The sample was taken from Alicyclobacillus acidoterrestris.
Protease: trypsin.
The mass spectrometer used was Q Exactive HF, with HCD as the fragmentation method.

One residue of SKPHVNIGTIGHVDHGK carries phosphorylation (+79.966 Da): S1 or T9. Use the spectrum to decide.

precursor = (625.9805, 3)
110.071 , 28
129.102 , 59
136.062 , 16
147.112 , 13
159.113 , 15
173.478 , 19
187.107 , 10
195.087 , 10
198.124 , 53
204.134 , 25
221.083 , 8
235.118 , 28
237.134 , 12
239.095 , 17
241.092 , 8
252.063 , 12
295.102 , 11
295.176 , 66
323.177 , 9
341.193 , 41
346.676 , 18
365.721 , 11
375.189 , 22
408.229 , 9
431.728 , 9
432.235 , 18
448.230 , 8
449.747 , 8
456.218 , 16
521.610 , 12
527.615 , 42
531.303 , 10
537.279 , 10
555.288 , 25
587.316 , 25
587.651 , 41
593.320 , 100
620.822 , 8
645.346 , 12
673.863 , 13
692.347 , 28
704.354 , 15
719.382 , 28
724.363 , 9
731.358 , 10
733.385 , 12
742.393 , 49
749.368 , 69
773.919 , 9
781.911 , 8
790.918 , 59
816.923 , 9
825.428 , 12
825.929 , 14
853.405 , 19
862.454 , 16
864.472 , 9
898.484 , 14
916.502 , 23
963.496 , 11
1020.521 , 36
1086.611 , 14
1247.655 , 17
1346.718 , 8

The ion evidence from y14^2 at 742.393, y15^2 at 790.918 and y10 at 1020.521 matches a modified S1 and not a modification on T9. The modification is on S1: S(ph)KPHVNIGTIGHVDHGK.

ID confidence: 0.99
Peak labels:
m/z 147.112: y1
m/z 204.134: y2
m/z 341.193: y3
m/z 456.218: y4
m/z 555.288: y5
m/z 692.347: y6
m/z 346.676: y6^2
m/z 749.368: y7
m/z 375.189: y7^2
m/z 862.454: y8
m/z 431.728: y8^2
m/z 963.496: y9
m/z 1020.521: y10
m/z 1247.655: y12
m/z 1346.718: y13
m/z 673.863: y13^2
m/z 742.393: y14^2
m/z 790.918: y15^2
m/z 527.615: y15^3
m/z 129.102: y1-H2O
m/z 187.107: y2-NH3
m/z 537.279: y5-H2O
m/z 731.358: y7-H2O
m/z 733.385: y14-H2O^2
m/z 781.911: y15-H2O^2
m/z 198.124: b2-H3PO4
m/z 295.176: b3-H3PO4
m/z 432.235: b4-H3PO4
m/z 531.303: b5-H3PO4
m/z 645.346: b6-H3PO4
m/z 323.177: b6-H3PO4^2
m/z 408.229: b8-H3PO4^2
m/z 916.502: b9-H3PO4
m/z 1086.611: b11-H3PO4
m/z 719.382: b14-H3PO4^2
m/z 593.320: p-H3PO4^3
m/z 195.087: internal-GH
m/z 235.118: internal-PH
m/z 237.134: internal-HV
m/z 448.230: internal-PHVN
m/z 110.071: Imm-H